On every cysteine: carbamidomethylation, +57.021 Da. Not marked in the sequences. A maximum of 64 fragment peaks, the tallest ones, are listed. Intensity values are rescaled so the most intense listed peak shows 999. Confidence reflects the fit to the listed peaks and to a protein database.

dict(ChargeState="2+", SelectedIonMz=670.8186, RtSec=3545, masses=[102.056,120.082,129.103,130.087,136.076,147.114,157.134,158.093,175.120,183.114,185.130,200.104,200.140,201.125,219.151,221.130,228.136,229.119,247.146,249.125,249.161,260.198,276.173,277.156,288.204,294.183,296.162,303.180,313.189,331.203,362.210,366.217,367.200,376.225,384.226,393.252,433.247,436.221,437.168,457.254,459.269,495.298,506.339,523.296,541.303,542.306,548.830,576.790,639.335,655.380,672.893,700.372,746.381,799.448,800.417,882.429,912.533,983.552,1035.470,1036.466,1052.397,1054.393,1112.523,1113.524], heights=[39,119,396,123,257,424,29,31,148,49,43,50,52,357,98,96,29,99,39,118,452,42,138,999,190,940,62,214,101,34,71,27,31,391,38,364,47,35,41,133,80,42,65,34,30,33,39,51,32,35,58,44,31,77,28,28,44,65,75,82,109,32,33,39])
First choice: DLETNESYEIK
Confidence: 0.95
Modifications: none; Calculated monoisotopic mass: 1339.6143 Da; Error: +6.2 ppm; Intensity explained: 23%; Cleavages seen: 5 of 10; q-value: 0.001; Source protein: Glycerol-3-phosphate dehydrogenase (GUT2, A0A1D8PMP1); Position in protein: 265-275; Residues the ladder does not order: D1-L2, E3-T4, N5-E6, S7-E9
Annotation: 147.114 -> y1 | 260.198 -> y2 | 639.335 -> y5 | 882.429 -> y7 | 1112.523 -> y9 | 229.119 -> b2 | 129.103 -> y1-H2O | 130.087 -> y1-NH3 | 201.125 -> a2 | 102.056 -> immonium E | 136.076 -> immonium Y | 1113.524 -> y9 iso1

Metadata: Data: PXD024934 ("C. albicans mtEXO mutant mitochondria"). Species sampled: Candida albicans. The sample: material: isolated mitochondria; extract: FASP trypsin digest. The proteins were cleaved with trypsin. Precursors were fragmented using HCD; instrument: LTQ Orbitrap Elite.